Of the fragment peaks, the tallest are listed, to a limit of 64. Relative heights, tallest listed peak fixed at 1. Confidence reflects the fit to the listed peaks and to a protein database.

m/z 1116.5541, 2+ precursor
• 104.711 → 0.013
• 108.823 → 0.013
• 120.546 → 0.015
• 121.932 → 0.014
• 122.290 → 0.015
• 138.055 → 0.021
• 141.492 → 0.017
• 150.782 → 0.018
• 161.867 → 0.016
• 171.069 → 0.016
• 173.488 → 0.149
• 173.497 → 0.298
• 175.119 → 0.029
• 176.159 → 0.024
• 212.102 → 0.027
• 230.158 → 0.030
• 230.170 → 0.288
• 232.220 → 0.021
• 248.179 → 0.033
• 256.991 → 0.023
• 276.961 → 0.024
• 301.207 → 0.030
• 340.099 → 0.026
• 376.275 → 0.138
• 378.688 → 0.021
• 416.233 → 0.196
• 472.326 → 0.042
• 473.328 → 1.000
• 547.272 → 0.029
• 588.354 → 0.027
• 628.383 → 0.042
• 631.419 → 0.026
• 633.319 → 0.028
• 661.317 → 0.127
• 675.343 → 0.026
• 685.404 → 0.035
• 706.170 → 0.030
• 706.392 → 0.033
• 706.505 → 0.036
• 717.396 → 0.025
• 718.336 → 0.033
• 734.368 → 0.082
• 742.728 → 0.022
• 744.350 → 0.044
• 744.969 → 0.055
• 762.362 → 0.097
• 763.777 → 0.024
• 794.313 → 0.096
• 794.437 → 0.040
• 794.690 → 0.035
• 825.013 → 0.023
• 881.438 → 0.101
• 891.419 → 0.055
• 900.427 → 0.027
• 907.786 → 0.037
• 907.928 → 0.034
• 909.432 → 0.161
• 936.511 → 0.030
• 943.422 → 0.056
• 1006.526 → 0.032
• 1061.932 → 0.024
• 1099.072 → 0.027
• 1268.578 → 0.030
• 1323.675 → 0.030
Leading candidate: (+229.16)-ADMNTFPNFTFEDPK(+229.16)
P(correct): 99%
Formula: C96[13C]8H152N20[15N]2O30S | Calculated mass: 2231.0975 Da | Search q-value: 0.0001 | Source protein: ATP synthase peripheral stalk subunit F6, mitochondrial (ATP5PF, P13618) | Location: 53-67 | Measured neutral mass: 2231.094 Da | Order taken from the database: P7-F11
Peak annotations: 212.102: PN internal; 230.170: cleaved tag; 301.207: b(1); 376.275: y(1); 416.233: b(2); 473.328: y(2); 547.272: b(3); 588.354: y(3); 633.319: a(4); 661.317: b(4); 717.396: y(4); 734.368: a(5); 744.350: b(5)-H2O; 762.362: b(5); 881.438: a(6); 891.419: b(6)-H2O; 900.427: y(13)-NH3++; 909.432: b(6); 1323.675: y(9)

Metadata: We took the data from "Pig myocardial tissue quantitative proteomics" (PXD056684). The specimen is from Sus scrofa domesticus. The sample: strain: Large White; material: myocardial tissue. Digestion protease: trypsin. Instrument: Orbitrap Fusion; fragmentation: HCD.